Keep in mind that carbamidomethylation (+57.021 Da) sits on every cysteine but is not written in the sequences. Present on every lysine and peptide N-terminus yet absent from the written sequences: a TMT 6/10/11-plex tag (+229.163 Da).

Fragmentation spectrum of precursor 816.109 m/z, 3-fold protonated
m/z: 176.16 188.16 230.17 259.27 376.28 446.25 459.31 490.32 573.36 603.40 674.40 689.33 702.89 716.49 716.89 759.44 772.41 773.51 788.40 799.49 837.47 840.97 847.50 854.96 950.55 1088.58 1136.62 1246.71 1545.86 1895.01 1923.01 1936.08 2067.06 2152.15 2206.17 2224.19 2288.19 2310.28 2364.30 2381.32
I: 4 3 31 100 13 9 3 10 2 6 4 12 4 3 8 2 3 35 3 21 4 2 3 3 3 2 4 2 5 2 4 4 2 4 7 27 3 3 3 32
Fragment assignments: 376.28 (y1) | 446.25 (b2) | 689.33 (b5) | 788.40 (b6) | 1246.71 (b8) | 716.89 (b10++) | 1545.86 (b11) | 854.96 (b12++) | 459.31 (y2-CH4SO) | 573.36 (y3-CH4SO) | 674.40 (y4-CH4SO) | 837.47 (y5-CH4SO) | 950.55 (y6-CH4SO) | 1136.62 (y8-CH4SO) | 230.17 (intact tag)
Call: TDAGDVTKGELYTNM[Oxidation]K
Assignment confidence: strong
Modified residues: oxidation on M15
Explained intensity: 27%
Organism: Bacillus subtilis

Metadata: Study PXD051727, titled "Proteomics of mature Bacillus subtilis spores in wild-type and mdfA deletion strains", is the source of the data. Derived from Bacillus subtilis PY79. Sample conditions: strain: PY79; material: mature spores; extract: high pH reversed-phase peptide fraction; fraction: 4. Proteins were subjected to digestion with trypsin. Mass spectrometer: Orbitrap Fusion.